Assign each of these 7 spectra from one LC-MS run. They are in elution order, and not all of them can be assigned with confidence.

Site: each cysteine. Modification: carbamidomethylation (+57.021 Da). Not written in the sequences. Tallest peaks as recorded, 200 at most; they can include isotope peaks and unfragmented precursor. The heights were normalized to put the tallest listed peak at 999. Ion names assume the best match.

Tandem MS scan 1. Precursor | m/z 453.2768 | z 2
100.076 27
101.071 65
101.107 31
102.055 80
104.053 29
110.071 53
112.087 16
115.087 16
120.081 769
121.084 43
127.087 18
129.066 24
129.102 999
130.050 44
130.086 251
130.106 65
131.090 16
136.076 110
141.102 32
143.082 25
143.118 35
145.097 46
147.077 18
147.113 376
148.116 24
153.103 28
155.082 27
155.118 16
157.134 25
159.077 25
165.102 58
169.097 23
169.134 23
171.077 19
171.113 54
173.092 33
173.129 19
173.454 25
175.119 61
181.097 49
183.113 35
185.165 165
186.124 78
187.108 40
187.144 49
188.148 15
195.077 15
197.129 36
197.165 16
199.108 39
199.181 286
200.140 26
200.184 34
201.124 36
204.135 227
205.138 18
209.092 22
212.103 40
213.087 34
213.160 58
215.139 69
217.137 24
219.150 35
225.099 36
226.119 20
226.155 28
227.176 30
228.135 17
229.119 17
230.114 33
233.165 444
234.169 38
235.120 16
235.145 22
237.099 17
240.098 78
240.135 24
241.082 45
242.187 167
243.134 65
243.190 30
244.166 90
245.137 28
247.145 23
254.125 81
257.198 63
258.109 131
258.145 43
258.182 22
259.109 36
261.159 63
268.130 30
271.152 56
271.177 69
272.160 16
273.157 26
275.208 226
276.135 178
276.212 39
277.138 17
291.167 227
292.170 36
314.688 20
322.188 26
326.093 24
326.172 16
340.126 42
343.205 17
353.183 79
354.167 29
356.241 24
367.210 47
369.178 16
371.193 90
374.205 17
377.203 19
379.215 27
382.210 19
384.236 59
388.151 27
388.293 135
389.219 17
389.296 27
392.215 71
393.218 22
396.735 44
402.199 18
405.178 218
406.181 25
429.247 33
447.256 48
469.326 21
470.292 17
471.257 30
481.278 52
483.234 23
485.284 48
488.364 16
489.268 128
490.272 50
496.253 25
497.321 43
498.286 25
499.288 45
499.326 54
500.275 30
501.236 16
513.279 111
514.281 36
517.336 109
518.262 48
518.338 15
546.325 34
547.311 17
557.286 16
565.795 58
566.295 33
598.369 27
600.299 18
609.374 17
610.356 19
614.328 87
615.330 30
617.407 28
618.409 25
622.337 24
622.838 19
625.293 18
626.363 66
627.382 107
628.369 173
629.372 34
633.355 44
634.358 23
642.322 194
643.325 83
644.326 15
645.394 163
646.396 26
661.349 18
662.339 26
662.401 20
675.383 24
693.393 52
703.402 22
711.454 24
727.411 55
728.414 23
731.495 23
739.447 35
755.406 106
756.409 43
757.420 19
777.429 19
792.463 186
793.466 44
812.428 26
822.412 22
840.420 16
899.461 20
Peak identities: 101.071: immonium Q | 101.107: immonium K | 102.055: immonium E | 120.081: immonium F | 121.084: immonium F isotope | 129.102: y1-H2O | 130.086: y1-NH3 | 130.106: y1-H2O isotope | 131.090: y1-NH3 isotope | 147.113: y1 | 148.116: y1 isotope | 233.165: a2 | 234.169: a2 isotope | 257.198: y2-H2O | 258.182: y2-NH3 | 261.159: b2 | 275.208: y2 | 276.212: y2 isotope | 314.688: y5-NH3++ | 353.183: int QEL-H2O | 371.193: int QEL | 388.293: y3 | 389.219: b3 | 389.296: y3 isotope | 396.735: y6++ | 405.178: int FQE | 406.181: int FQE isotope | 499.288: int QELK | 499.326: y4-H2O | 501.236: b4-NH3 | 517.336: y4 | 518.262: b4 | 518.338: y4 isotope | 627.382: y5-H2O | 628.369: y5-NH3 | 629.372: y5-NH3 isotope | 645.394: y5 | 646.396: y5 isotope | 792.463: y6 | 793.466: y6 isotope
Candidate: LFQELKK [fairly confident, 95%]
Modifications: none
Calculated monoisotopic mass: 904.5382 Da
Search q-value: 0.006
Likely interfering peptide: LINRLEEPTSGK (3+), giving 204.135: y2 | 227.176: b2 | 291.167: y3 | 392.215: y4 | 489.268: y5 | 497.321: b4 | 739.447: b6

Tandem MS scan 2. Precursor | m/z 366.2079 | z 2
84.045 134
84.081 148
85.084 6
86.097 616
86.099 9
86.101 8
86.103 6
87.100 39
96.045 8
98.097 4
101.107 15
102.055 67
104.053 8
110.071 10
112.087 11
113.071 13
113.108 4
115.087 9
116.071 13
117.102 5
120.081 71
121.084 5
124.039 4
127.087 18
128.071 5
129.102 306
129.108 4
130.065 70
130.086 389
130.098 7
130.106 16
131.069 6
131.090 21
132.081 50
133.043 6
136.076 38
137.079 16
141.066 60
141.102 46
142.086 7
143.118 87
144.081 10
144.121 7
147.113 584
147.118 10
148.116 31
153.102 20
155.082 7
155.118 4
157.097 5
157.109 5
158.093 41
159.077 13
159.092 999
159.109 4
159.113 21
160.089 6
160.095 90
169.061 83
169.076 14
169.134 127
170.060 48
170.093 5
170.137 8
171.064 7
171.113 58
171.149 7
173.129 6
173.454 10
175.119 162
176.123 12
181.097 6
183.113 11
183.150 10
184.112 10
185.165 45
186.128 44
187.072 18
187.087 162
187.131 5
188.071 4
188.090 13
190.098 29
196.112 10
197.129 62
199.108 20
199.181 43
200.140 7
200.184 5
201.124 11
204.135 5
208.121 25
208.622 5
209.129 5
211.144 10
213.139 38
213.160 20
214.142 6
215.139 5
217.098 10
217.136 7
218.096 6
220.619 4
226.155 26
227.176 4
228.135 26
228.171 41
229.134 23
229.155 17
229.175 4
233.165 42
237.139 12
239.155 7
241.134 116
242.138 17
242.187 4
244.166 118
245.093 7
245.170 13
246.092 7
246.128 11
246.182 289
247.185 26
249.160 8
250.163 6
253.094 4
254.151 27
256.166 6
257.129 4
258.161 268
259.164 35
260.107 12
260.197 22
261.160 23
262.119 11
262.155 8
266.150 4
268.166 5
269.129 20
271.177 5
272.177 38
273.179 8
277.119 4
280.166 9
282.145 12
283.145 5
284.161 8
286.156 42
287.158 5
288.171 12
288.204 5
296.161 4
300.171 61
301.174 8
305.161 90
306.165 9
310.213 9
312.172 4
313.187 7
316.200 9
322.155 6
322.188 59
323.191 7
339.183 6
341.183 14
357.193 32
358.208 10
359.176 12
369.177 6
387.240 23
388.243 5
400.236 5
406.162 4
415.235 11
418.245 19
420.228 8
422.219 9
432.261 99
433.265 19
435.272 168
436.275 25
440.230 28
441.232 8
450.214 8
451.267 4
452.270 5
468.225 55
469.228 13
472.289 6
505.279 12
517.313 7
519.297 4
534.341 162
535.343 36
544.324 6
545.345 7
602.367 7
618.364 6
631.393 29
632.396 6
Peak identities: no assignments
Candidate: not identified

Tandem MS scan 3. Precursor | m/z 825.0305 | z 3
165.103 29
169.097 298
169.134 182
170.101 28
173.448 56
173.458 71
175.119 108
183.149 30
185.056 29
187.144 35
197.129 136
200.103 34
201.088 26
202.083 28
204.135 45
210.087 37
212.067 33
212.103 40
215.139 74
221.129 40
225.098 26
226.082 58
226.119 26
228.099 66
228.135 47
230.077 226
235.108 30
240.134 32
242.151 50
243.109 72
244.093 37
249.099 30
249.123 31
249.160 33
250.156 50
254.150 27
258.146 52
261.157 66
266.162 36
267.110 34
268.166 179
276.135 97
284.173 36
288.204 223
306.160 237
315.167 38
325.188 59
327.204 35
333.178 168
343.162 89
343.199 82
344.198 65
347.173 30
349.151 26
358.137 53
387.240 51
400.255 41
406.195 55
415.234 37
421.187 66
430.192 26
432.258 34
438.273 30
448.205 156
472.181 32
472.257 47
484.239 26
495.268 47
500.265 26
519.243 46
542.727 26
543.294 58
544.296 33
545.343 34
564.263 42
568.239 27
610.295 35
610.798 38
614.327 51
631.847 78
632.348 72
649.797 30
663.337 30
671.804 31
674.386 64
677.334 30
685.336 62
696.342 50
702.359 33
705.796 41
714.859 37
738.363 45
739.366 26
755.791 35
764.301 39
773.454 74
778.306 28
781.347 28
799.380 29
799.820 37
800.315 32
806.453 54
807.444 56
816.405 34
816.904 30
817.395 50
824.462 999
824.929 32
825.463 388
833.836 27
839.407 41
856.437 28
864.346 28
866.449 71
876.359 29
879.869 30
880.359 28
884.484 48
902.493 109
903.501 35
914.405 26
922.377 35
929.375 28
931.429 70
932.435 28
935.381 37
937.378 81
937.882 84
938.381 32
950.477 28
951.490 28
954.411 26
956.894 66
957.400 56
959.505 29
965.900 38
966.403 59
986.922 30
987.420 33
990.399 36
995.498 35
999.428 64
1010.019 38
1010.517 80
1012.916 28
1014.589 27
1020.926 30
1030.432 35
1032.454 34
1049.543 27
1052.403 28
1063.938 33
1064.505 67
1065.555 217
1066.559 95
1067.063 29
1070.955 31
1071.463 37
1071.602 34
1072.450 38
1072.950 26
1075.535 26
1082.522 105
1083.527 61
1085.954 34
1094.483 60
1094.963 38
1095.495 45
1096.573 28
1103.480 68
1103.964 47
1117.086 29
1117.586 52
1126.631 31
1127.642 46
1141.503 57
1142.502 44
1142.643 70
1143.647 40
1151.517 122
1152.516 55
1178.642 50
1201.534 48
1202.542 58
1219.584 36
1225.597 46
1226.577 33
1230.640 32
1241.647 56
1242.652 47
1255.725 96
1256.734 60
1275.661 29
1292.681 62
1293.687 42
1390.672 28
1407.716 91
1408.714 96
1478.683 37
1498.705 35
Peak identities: no assignments
Candidate: no peptide assigned

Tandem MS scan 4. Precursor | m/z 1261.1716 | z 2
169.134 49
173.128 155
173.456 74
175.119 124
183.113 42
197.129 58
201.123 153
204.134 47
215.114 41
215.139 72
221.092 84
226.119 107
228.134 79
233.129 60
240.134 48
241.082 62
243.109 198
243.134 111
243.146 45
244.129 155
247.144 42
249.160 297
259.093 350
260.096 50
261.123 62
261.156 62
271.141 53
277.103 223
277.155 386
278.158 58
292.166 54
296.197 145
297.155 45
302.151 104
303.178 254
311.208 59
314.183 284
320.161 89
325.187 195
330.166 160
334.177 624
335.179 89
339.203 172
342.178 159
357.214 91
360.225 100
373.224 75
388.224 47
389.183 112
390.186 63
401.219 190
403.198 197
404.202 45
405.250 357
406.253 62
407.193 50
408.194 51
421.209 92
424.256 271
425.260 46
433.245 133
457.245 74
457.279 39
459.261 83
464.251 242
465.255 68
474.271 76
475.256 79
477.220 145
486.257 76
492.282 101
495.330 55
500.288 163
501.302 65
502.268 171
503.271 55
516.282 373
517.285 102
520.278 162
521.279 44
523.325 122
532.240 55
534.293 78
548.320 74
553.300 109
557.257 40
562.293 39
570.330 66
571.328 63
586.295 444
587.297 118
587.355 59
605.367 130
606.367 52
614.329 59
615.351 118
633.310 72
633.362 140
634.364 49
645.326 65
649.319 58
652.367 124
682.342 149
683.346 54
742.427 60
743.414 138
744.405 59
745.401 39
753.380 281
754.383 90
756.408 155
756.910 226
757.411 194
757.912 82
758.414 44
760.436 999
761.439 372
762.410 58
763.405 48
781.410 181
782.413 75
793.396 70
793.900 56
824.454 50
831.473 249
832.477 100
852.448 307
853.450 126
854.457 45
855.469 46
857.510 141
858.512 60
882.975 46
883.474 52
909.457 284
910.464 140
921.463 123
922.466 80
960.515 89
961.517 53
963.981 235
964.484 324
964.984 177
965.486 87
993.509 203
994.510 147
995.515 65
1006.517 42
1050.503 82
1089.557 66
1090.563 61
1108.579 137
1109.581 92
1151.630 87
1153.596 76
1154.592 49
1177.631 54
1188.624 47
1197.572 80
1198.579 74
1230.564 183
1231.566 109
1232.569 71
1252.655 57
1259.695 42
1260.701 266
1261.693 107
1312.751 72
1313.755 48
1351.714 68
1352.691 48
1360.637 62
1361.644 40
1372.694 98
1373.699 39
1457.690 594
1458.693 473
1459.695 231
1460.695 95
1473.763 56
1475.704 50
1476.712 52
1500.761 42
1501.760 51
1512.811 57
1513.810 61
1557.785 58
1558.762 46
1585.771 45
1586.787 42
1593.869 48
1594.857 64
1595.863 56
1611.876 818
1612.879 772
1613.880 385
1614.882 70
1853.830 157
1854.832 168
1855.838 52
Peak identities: no assignments
Candidate: no confident match

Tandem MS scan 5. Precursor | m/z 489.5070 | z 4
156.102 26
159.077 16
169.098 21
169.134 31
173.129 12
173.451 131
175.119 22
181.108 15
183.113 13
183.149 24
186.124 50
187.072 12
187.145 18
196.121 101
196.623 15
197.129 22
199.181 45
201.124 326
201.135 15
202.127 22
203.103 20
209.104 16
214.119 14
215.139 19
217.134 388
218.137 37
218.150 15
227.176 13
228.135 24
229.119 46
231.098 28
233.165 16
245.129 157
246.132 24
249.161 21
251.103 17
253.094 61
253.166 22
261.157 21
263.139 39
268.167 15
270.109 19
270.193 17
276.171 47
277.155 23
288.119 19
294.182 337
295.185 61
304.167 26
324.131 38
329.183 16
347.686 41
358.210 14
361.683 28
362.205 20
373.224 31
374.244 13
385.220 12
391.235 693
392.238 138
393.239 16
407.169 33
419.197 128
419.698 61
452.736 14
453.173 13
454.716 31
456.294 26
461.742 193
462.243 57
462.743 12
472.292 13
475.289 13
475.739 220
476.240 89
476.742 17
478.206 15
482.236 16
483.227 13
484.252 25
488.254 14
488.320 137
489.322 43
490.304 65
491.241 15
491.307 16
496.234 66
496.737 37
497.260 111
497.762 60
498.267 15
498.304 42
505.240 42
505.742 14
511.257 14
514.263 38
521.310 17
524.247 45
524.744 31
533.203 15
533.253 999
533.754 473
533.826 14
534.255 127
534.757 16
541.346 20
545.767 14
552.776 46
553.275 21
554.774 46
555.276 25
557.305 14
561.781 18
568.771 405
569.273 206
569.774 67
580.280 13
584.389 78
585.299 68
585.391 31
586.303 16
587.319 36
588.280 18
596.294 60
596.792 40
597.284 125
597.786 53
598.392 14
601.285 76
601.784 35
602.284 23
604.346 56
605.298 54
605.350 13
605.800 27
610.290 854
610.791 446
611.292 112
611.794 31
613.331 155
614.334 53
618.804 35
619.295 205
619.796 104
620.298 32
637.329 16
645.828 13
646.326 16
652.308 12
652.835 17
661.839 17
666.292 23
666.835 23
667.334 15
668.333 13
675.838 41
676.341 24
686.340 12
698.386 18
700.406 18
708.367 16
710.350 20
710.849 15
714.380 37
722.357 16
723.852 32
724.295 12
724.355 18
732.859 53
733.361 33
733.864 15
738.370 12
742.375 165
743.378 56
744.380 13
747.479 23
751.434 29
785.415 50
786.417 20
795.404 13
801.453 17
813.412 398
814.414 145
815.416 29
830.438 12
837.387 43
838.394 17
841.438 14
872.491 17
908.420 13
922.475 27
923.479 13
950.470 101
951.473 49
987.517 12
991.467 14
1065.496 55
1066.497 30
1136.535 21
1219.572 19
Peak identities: no assignments
Candidate: no reliable match

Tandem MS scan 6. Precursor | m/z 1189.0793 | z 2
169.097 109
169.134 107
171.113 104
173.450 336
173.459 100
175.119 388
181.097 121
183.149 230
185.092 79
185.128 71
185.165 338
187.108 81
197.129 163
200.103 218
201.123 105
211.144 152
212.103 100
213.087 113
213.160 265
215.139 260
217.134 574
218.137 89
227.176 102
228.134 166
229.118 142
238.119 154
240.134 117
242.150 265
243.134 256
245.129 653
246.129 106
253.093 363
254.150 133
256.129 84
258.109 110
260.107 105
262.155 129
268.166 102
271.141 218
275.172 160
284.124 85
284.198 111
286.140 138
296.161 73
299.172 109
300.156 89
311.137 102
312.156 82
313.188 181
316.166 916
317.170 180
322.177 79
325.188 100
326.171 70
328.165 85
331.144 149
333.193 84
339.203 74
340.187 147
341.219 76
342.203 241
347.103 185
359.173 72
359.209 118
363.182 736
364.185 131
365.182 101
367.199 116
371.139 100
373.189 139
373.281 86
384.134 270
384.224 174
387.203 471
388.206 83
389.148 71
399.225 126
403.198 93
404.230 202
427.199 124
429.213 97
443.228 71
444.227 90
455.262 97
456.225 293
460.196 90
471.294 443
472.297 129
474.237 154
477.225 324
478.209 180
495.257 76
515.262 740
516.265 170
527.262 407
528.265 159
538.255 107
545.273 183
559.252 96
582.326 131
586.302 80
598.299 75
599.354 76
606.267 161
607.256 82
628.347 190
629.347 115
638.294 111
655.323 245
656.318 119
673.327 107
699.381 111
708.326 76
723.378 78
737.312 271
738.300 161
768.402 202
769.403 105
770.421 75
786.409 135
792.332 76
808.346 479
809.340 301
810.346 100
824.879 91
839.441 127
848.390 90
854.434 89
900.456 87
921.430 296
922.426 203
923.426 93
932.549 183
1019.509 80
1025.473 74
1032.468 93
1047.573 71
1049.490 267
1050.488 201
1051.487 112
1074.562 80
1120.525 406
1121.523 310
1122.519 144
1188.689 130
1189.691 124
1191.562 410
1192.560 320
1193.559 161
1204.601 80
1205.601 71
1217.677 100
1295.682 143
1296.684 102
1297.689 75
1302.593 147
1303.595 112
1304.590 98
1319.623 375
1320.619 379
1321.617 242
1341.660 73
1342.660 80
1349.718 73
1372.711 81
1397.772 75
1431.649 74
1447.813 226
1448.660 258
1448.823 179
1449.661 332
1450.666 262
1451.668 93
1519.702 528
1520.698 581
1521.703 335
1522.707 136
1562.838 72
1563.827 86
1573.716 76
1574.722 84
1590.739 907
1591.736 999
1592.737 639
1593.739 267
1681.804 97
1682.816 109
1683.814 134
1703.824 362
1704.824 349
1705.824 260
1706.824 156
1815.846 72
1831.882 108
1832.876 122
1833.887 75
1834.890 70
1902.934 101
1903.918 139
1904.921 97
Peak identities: no assignments
Candidate: no confident match
A peptide near this m/z would explain some peaks: GTPFAAQIAAEQAAQIAMENGMR (2+), giving 175.119: y1 | 256.129: b3 | 363.182: y3 | 403.198: b4 | 474.237: b5 | 477.225: y4 | 545.273: b6 | 606.267: y5 | 673.327: b7 | 737.312: y6 | 786.409: b8 | 808.346: y7 | 921.430: y8 | 1049.490: y9 | 1120.525: y10 | 1191.562: y11 | 1319.623: y12 | 1448.660: y13 | 1519.702: y14 | 1590.739: y15 | 1703.824: y16 | 1831.882: y17

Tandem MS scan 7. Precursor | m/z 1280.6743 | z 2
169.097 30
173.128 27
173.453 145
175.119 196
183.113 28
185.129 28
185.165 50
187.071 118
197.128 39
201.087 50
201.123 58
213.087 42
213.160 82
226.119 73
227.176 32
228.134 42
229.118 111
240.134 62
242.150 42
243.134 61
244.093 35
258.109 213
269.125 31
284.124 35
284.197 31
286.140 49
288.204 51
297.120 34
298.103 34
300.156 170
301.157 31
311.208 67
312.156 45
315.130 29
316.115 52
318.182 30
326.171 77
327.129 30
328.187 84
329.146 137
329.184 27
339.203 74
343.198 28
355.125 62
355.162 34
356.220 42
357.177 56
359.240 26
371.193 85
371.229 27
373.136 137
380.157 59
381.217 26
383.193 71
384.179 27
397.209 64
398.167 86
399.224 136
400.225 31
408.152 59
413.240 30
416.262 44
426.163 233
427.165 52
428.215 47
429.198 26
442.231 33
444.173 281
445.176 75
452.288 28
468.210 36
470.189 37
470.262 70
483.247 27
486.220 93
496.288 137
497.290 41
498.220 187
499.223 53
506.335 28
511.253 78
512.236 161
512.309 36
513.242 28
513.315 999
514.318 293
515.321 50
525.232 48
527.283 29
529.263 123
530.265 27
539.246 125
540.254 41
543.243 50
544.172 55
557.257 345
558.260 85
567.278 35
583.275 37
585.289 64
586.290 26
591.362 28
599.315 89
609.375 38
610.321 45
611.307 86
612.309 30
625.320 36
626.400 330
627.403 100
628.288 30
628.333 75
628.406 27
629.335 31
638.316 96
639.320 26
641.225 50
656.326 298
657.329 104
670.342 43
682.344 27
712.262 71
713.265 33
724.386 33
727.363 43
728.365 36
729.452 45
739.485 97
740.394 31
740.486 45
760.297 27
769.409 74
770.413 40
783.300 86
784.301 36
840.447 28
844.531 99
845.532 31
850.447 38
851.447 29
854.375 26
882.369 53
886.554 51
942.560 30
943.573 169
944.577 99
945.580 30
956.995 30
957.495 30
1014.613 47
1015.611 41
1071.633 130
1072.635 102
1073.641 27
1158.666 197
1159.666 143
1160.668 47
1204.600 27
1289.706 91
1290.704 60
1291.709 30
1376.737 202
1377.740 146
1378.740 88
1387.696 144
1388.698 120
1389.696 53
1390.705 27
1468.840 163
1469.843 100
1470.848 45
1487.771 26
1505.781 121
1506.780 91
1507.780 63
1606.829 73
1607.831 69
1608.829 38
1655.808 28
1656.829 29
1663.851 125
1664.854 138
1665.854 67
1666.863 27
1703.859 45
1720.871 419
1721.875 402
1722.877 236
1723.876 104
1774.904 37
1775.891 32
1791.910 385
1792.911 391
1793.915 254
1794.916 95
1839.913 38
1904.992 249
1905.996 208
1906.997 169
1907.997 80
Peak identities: no assignments
Candidate: unknown
A peptide near this m/z would explain some peaks: AGEADLVIAGGTESMSGAGFILPGAIR (2+), giving 175.119: y1 | 258.109: b3 | 288.204: y2 | 329.146: b4 | 359.240: y3 | 416.262: y4 | 444.173: b5 | 513.315: y5 | 557.257: b6 | 626.400: y6 | 656.326: b7 | 739.485: y7 | 769.409: b8 | 840.447: b9 | 886.554: y8 | 943.573: y9 | 1014.613: y10 | 1071.633: y11 | 1158.666: y12 | 1289.706: y13 | 1376.737: y14 | 1505.781: y15 | 1606.829: y16 | 1663.851: y17 | 1720.871: y18 | 1791.910: y19 | 1904.992: y20

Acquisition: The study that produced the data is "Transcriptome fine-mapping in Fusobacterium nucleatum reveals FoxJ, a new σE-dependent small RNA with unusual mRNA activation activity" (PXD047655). Organism: Fusobacterium nucleatum subsp. nucleatum ATCC 23726. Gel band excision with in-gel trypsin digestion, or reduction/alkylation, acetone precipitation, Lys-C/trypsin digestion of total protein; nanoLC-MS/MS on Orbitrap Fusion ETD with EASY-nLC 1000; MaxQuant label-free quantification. The sample: strain: ATCC 23726; material: cells; genome: NZ_CP028109.1. The protease here was trypsin. Instrument: Orbitrap Fusion; fragmentation: HCD.